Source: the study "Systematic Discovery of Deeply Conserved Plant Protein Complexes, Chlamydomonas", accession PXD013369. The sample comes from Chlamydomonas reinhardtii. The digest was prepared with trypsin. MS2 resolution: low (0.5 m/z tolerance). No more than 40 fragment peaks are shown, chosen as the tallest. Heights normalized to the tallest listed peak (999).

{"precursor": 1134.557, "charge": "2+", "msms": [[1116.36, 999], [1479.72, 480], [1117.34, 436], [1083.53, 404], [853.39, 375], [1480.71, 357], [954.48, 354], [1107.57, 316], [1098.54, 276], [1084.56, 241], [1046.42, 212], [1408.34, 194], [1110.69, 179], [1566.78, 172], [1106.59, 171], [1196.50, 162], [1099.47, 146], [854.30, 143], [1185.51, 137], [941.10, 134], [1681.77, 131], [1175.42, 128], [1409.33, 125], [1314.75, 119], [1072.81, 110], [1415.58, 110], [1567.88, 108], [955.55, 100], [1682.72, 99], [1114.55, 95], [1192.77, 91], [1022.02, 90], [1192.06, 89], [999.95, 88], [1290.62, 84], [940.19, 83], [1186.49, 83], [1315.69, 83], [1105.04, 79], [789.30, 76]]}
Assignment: LISC(cam)IDSPWIETPYMTSVR
Certainty: highly likely, 90%
Elemental formula: C101H158N24O31S2 | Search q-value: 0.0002 | From protein: SRCR domain-containing protein (CHLRE_06g306900v5, A0A2K3DRE6)
Peak annotations: 789.30 -> b7, 853.39 -> y7, 854.30 -> y7 M+1, 954.48 -> y8, 955.55 -> y8 M+1, 1083.53 -> y9, 1084.56 -> y9 M+1, 1185.51 -> b10, 1186.49 -> b10 M+1, 1196.50 -> y10, 1314.75 -> b11, 1315.69 -> b11 M+1, 1415.58 -> b12, 1479.72 -> y12, 1480.71 -> y12 M+1, 1566.78 -> y13, 1567.88 -> y13 M+1, 1681.77 -> y14, 1682.72 -> y14 M+1